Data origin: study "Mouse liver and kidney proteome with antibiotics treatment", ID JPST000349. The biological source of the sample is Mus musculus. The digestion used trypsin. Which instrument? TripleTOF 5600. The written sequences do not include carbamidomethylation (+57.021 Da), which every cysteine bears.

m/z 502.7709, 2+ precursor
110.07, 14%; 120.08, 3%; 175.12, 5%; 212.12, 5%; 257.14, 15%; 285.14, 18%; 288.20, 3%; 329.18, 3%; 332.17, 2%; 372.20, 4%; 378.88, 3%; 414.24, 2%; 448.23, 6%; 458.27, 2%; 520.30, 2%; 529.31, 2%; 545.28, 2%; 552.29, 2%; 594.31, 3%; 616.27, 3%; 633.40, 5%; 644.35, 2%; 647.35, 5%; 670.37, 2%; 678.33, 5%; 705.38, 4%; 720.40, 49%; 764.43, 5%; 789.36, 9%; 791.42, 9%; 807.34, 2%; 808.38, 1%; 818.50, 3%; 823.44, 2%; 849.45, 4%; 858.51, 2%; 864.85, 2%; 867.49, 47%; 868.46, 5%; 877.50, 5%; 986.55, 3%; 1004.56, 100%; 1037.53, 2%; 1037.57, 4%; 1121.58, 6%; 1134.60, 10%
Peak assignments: [(288.20, "y2 +LR"), (520.30, "y4 +MT"), (720.40, "y6 +SL"), (867.49, "y7 +F"), (285.14, "b2 +HF"), (849.45, "y7-H2O"), (257.14, "a2"), (332.17, "int. SLM"), (110.07, "immonium H"), (120.08, "immonium F")]
Leading candidate: HFSLMTLR, 0.98
Modified residues: none
Calculated monoisotopic mass: 1003.5273 Da
Mass error: -0.1 ppm
Explained intensity: 40%
Bond coverage: 4 of 7
Protein: Cytochrome P450 2C54 (Cyp2c54, Q6XVG2)
Species: Mus musculus
Precursor neutral mass: 1003.527 Da